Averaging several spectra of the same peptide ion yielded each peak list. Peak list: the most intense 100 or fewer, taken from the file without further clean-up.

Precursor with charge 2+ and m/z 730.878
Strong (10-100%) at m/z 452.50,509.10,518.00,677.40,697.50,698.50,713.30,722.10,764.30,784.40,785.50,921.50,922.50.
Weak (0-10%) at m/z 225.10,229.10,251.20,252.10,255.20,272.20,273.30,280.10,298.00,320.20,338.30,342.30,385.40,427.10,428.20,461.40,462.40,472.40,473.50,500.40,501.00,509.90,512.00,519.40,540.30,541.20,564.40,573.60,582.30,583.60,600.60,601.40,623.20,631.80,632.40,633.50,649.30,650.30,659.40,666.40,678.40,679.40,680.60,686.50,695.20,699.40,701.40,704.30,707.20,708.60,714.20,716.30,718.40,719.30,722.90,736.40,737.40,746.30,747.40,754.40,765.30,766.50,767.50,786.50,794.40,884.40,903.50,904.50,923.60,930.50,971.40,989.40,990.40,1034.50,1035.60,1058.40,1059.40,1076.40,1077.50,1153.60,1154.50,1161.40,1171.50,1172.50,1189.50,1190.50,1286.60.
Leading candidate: Q(-17.03)SVELHSPQSLPR
Confidence in the match: very strong, 99%
Mods: cyclisation to pyroglutamate on Q1; Formula: C63H101N19O21; Calculated mass: 1459.7419 Da; Bond coverage: 6 of 12; Protein: Aquaporin-2 (Aqp2, P34080); Position in protein: 255-267; Taxon: Rattus norvegicus
What each peak is: y2 = 272.20 | b4 = 427.10 | b4 isotope = 428.20 | y8-H2O++ = 452.50 | y8++ = 461.40 | y4 = 472.40 | y4 isotope = 473.50 | y9-H2O++ = 509.10 | y9++ = 518.00 | b5 = 540.30 | b5 isotope = 541.20 | a6 = 649.30 | b6 = 677.40 | b6 isotope = 678.40 | y6 = 697.50 | y6 isotope = 698.50 | parent-H2O++ = 722.10 | b7-H2O = 746.30 | b7 = 764.30 | b7 isotope = 765.30 | y7 = 784.40 | y7 isotope = 785.50 | y8-H2O = 903.50 | y8 = 921.50 | y8 isotope = 922.50 | b9 = 989.40 | b9 isotope = 990.40 | y9 = 1034.50 | y9 isotope = 1035.60 | b11-H2O = 1171.50 | b11 = 1189.50 | b11 isotope = 1190.50

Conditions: The material is from Rattus norvegicus. The data were collected using CID fragmentation. The fragment scans are low resolution (about ±0.5 m/z).